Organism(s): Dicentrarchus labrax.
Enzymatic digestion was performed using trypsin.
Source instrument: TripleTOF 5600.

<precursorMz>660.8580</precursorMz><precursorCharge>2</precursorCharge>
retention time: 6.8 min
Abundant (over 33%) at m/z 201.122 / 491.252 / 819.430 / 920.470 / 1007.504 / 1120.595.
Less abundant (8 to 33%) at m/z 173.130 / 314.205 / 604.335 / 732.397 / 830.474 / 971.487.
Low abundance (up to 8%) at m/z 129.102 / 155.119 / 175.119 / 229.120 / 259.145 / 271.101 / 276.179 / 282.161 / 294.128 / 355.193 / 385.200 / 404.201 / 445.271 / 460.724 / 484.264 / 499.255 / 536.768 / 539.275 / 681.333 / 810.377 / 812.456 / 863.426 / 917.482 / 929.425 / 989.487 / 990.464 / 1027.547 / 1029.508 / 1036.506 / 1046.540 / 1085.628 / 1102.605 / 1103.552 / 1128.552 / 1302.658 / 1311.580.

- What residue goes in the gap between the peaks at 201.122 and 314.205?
  The peaks are 113.083 apart, matching leucine or isoleucine (L/I) with residue mass 113.084.

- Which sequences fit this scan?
  TVISTSQISQTR (confident)

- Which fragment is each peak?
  {"a_2": 173.130, "y_1": 175.119, "b_2": 201.122, "b_3": 314.205, "b_5-H2O": 484.264, "y_4": 491.252, "y_5": 604.335, "y_6": 732.397, "b_8-H2O": 812.456, "y_7": 819.430, "b_9": 917.482, "y_8": 920.470, "y_9-H2O": 989.487, "y_9-NH3": 990.464, "y_9": 1007.504, "b_10-H2O": 1027.547, "y_10-NH3": 1103.552, "y_10": 1120.595}

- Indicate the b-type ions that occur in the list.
  b2, b3 and b9.